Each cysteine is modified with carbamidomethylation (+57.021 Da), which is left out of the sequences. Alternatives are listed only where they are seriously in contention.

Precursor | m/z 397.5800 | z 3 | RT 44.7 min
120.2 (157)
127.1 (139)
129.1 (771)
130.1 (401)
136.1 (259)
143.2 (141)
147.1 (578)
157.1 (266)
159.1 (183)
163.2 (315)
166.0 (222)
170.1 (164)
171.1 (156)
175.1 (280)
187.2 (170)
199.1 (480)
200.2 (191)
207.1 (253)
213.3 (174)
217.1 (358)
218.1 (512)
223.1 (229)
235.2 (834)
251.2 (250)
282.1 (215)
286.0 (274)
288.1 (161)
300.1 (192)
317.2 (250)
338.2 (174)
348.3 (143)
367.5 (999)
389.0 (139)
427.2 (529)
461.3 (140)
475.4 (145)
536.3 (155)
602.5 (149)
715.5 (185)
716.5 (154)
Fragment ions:
147.1,y_1
218.1,y_2
317.2,y_3
602.5,y_6
715.5,y_7
427.2,y_8^2
475.4,y_9^2
129.1,b_2 or y_1-H2O
Candidate peptides:
#1 GALPHLSVVVAK, probability 99%
Elemental formula: C55H95N15O14
Precursor error: -0.1 ppm
Share of listed intensity explained: 27%
Bond coverage: 7 of 11
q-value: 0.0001
Protein: Four-carbon acid sugar kinase family protein (MSMEI_0876, I7G2P2)
Organism: Mycolicibacterium smegmatis
Order taken from the database: G1-L3, S7-V9

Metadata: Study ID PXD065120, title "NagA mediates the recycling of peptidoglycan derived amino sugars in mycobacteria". Species of origin: Mycolicibacterium smegmatis. Sample conditions: material: whole cells; medium: Middlebrook 7H9; time: mid-exponential phase (OD600 0.8); genotype: wild type. Digestion: trypsin. Analysis was carried out on Orbitrap Fusion. Fragment masses are of low resolution, good to about 0.5 m/z.